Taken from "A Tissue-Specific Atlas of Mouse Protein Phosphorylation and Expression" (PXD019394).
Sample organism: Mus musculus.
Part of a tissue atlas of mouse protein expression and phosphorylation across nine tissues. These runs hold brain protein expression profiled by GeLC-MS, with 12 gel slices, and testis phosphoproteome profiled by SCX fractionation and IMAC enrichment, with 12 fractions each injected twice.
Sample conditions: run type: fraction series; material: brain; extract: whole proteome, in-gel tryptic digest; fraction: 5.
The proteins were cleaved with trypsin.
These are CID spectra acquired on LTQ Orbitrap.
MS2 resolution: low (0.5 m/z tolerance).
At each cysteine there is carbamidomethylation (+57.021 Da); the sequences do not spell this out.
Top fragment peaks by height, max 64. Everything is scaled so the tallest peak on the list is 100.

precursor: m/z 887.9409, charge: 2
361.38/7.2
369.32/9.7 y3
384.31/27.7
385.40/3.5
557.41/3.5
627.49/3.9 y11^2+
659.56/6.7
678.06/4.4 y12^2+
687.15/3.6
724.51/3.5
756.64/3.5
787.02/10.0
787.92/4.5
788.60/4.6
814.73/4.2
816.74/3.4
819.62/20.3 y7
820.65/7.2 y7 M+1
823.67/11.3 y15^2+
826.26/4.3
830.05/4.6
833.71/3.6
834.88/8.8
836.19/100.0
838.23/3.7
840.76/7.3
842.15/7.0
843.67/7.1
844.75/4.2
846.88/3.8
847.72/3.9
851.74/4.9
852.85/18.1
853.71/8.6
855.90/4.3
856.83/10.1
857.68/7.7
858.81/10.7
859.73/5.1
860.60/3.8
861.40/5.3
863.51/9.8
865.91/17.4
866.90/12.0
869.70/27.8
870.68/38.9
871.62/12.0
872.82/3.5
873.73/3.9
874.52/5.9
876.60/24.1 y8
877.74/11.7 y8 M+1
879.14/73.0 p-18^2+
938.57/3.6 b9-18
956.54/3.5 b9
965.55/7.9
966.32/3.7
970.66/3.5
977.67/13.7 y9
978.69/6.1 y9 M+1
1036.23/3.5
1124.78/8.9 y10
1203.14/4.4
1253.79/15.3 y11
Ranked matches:
  EAGYTEFTGPPQKPPR 99%
PTMs: none; Calculated monoisotopic mass: 1773.8686 Da; Intensity explained: 31%; Cleavages seen: 8 of 15; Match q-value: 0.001; From protein: Protein-tyrosine kinase 2-beta (Ptk2b, Q9QVP9); Residues: 846-861; Taxon: Mus musculus; Observed mass: 1773.867 Da